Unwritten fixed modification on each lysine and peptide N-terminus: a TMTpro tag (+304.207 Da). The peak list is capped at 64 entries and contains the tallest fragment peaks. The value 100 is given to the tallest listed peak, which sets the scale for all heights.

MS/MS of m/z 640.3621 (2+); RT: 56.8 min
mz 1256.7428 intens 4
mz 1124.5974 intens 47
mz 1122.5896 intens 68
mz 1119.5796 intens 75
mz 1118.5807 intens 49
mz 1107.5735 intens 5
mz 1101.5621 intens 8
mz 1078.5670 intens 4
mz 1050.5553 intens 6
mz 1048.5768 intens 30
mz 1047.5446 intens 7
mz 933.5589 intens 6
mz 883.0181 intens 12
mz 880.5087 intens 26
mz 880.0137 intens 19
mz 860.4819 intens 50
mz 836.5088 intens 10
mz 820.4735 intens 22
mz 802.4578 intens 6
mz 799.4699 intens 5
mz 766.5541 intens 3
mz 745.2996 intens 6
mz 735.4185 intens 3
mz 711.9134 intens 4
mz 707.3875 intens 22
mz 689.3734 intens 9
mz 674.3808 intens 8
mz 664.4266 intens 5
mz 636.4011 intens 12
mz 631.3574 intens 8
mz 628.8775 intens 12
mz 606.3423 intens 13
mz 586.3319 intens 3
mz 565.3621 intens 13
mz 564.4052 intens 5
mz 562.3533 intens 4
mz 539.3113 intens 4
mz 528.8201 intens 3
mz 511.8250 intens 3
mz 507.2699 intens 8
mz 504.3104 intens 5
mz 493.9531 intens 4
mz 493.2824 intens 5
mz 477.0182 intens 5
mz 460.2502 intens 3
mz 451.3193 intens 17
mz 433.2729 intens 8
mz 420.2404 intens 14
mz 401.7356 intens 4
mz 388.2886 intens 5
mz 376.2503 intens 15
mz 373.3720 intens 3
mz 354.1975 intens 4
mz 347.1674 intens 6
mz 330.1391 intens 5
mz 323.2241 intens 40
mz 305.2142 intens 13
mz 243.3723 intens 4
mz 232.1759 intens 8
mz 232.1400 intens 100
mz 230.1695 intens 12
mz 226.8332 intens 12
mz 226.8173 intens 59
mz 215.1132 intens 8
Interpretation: DSVTLLDGR (99%)
Mods: only the fixed ones
Chemical formula: C48[13C]7H95N13[15N]2O19
Theoretical neutral mass: 1278.7104 Da
Error: -0.6 ppm
Share of listed intensity explained: 34%
Cleavages seen: 7 of 8
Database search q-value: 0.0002
Residues the ladder does not order: G8-R9
What each peak is:
232.1400  y2
860.4819  y8
1048.5768  b7
707.3875  b4
820.4735  b5
420.2404  b1
305.2142  cleaved tag
606.3423  b3
689.3734  b4-H2O
631.3574  prec-H2O++
215.1132  y2-NH3
674.3808  y6
507.2699  b2
802.4578  b5-H2O
933.5589  b6
347.1674  y3
330.1391  y3-NH3
460.2502  y4

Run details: Sample origin: Bdellovibrio bacteriovorus HD100. Conditions of this sample: strain: HD100 and K-12 MG1655; material: cell pellet; genotype: wild type; medium: Ca/HEPES buffer. Protease used: trypsin. Spectrometer: Orbitrap Fusion Lumos.